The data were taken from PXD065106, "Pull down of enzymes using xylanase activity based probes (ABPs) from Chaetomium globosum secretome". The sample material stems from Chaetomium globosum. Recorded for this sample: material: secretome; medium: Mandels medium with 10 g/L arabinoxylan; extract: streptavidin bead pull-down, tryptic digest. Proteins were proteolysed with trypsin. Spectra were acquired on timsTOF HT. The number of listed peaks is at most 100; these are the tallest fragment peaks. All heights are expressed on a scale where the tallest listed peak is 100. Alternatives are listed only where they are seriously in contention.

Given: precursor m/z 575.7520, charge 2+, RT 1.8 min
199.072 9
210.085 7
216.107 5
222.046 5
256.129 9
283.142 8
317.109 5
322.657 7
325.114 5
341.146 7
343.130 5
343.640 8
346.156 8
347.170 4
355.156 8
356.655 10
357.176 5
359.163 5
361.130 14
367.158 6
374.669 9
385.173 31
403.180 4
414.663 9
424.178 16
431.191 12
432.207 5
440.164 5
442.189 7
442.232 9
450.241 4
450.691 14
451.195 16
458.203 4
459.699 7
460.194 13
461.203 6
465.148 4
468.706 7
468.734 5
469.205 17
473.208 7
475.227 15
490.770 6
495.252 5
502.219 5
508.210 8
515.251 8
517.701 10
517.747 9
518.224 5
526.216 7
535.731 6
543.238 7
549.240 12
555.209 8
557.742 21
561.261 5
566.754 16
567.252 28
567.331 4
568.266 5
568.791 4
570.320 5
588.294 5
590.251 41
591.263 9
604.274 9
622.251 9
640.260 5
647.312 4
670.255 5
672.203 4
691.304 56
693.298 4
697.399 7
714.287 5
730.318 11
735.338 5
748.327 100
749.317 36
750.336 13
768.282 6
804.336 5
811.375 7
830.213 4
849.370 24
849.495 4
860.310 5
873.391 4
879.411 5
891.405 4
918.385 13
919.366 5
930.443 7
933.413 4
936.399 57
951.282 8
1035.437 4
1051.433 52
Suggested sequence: VDSTGTDQDGR
Conf.: confident
Formula: C43H71N15O22 | Theoretical neutral mass: 1149.4898 Da | Share of listed intensity explained: 47% | Backbone bonds with an ion: 9 of 10 | Protein's organism: Chaetomium globosum | Residues the ladder does not order: G10-R11
Fragment annotation: y3 = 347.170, y4 = 475.227, y5 = 590.251, y6 = 691.304, y6 2+ = 346.156, y7 = 748.327, y7 2+ = 374.669, y8 = 849.370, y9 = 936.399, y9 2+ = 468.706, y10 = 1051.433, y10 2+ = 526.216, b4 = 403.180, b6 = 561.261, b8 = 804.336, b9 = 919.366, y4-NH3 = 458.203, y7-H2O = 730.318, y9-H2O = 918.385, y9-H2O 2+ = 459.699, y9-NH3 2+ = 460.194, y10-NH3 2+ = 517.701, b4-H2O = 385.173, b5-H2O = 442.189, b6-H2O = 543.238, p-H2O 2+ = 566.754